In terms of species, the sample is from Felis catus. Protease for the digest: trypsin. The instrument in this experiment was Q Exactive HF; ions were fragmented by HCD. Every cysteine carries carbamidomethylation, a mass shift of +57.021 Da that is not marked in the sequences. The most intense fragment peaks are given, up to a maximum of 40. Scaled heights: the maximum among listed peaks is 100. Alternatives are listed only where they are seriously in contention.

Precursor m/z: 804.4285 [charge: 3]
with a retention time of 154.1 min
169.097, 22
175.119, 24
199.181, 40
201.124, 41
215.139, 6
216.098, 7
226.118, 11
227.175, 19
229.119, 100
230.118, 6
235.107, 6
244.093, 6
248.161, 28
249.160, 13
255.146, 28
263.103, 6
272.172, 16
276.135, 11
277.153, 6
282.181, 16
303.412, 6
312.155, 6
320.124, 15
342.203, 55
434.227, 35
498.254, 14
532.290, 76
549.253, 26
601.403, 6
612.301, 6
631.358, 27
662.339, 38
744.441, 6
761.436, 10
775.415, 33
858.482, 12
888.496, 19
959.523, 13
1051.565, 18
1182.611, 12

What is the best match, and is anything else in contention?
  VELLPALTDNYMYLIIDGETK (99%)

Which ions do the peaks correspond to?
169.10: internal PA, 199.18: internal LL-CO, 201.12: a2, 215.14: internal LT, 227.18: internal LL, 229.12: b2, 248.16: y2, 249.16: internal YL-CO, 277.15: internal YL, 282.18: internal LPA, 342.20: b3, 434.23: y4, 498.25: internal PALTD, 549.25: y5, 612.30: internal PALTDN, 662.34: y6, 775.42: y7, 888.50: y8, 1051.57: y9, 1182.61: y10

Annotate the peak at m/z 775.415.
The peak at m/z 775.415 belongs to y7, i.e. the last 7 residues (IIDGETK), charge 1+.